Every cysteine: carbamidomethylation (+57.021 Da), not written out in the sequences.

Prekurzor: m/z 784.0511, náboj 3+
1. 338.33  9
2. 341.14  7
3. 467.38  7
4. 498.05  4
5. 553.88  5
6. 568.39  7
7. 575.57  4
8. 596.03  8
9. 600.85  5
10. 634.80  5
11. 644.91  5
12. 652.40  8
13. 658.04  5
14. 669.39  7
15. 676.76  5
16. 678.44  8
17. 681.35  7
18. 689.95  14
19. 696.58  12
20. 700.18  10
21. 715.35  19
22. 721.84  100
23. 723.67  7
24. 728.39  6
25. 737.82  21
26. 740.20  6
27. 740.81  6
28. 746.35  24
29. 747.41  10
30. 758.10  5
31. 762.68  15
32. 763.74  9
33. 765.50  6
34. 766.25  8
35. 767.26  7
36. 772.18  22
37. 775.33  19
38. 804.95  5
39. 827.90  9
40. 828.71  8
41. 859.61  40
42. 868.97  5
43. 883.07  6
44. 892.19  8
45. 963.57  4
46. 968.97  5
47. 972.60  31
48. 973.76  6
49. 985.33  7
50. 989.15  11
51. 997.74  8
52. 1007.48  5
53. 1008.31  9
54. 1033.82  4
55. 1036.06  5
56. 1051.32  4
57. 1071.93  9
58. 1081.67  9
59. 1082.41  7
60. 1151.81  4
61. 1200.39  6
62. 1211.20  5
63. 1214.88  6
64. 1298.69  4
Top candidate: TSPAM[+15.9949]KPGTYTQVLYQTEYR
Confidence: uncertain
Other candidates: TSPAMKP[+15.9949]GTYTQVLYQTEYR, outside chance
Observed mass: 2349.131 Da
Annotated peaks (top candidate): 338.33 (y2+), 467.38 (y3+), 568.39 (y4+), 696.58 (y5+), 859.61 (y6+), 972.60 (y7+), 1071.93 (y8+), 997.74 (y16++), 1081.67 (y18++), 721.84 (y18+++), 1151.81 (b11+), 689.95 (b13++), 746.35 (b14++), 827.90 (b15++), 892.19 (b16++), 678.44 (y5-H2O+), 737.82 (b14-H2O++), 973.76 (y7+ 13C)

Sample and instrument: The origin of the sample is Verticillium longisporum. Sample details: strain: Vl43; material: culture supernatant (exoproteome); medium: simulated xylem medium; time: 4 days in test medium after 4 days pre-culture. Proteins were cut into peptides with trypsin. Setup: LTQ Orbitrap Velos, CID. Low-resolution MS/MS; allow 0.5 m/z on fragment masses.